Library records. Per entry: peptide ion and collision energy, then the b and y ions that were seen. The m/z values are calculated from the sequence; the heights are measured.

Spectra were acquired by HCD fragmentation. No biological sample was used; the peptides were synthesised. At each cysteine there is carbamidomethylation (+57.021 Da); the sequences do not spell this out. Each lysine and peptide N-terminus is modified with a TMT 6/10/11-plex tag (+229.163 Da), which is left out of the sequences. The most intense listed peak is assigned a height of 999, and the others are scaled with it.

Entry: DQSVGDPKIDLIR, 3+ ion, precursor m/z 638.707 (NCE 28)
175.1190	40	y1
345.1971	20	b1
401.2871	80	y3
542.3580	999	y7^2
643.3613	10	b8^2
757.4167	70	b10^2
813.9588	20	b11^2
831.4046	190	b6
870.5009	20	b12^2

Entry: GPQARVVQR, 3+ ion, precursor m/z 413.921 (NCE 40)
175.1190	999	y1
287.1917	599	b1
303.1775	180	y2
364.7299	50	y6^2
370.2242	440	b5^2
402.2459	300	y3
419.7585	100	b6^2
469.2927	190	b7^2
477.2856	80	y8^2
501.3144	250	y4
512.3030	250	b3
583.3401	150	b4

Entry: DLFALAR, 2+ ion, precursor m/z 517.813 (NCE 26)
175.1190	999	y1
246.1561	40	y2
345.1971	370	b1
359.2401	50	y3
430.2773	80	y4
458.2812	150	b2
577.3456	160	y5
605.3496	140	b3
676.3867	689	b4
690.4297	430	y6
789.4708	789	b5
860.5079	869	b6

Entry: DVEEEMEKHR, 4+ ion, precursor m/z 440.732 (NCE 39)
156.5926	40	y2^2
175.1190	370	y1
310.5111	20	y5^3
312.1779	90	y2
335.2215	240	y3^2
345.1971	999	b1
399.7428	270	y4^2
444.2656	599	b2
465.2631	400	y5^2
529.7844	240	y6^2
573.3082	240	b3
594.3057	160	y7^2
658.8270	20	y8^2
702.3508	70	b4
831.3934	20	b5

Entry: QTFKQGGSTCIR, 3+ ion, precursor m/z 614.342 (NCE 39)
120.0811	70	imm F
175.1190	999	y1
288.2030	120	y2
358.2288	539	b1
448.2337	90	y3
459.2765	240	b2
482.3050	410	b4^2
546.3343	280	b5^2
549.2814	60	y4
574.8450	130	b6^2
603.3558	270	b7^2
606.3448	130	b3
618.3400	190	y9^2
636.3134	50	y5
646.8718	240	b8^2
691.8742	250	y10^2
693.3348	110	y6
697.3956	360	b9^2
742.3981	549	y11^2
750.3563	340	y7
777.4109	300	b10^2
833.9530	420	b11^2
878.4149	230	y8

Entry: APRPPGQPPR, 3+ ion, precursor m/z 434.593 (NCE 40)
175.1190	999	y1
272.1717	160	y2
277.6842	150	b3^2
301.2073	609	b1
326.2106	70	b4^2
369.2245	260	y3
374.7086	250	y7^2
403.2477	230	b6^2
467.2770	420	b7^2
501.2856	120	y9^2
554.3045	250	y5
651.3573	440	y6
748.4100	509	y7

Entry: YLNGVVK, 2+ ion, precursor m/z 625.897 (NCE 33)
376.2757	829	y1
393.2336	999	b1
475.3441	519	y2
506.3176	490	b2
574.4125	110	y3
620.3605	320	b3
631.4340	450	y4
677.3820	200	b4
745.4769	490	y5
776.4504	330	b5
858.5610	440	y6
875.5188	240	b6

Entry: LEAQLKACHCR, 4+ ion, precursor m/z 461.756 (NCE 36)
175.1190	509	y1
236.6079	110	y3^2
316.6232	50	y4^2
335.1496	270	y2
343.2543	390	b1
352.1418	60	y5^2
354.1829	30	y6^3
391.8776	10	y7^3
472.2085	420	y3
472.2969	999	b2
530.7708	769	y6^2
543.3340	759	b3
571.3709	340	b6^2
587.3127	559	y7^2
606.8895	90	b7^2
632.2391	370	y4
651.3420	110	y8^2
671.3926	569	b4
686.8606	50	y9^2
703.2762	509	y5
751.3819	40	y10^2
784.4766	30	b5